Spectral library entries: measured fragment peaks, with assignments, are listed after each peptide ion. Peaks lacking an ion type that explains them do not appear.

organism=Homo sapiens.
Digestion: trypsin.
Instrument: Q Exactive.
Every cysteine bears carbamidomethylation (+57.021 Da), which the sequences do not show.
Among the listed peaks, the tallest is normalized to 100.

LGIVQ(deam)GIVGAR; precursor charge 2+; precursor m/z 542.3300
701.3915  100 [y7]
800.4630  89 [y8]
572.3494  75 [y6]
175.1188  36 [y1]
171.1121  25 [b2]
970.5584  21 [y10]
284.1961  12 [b3]
Estimated probability: 99%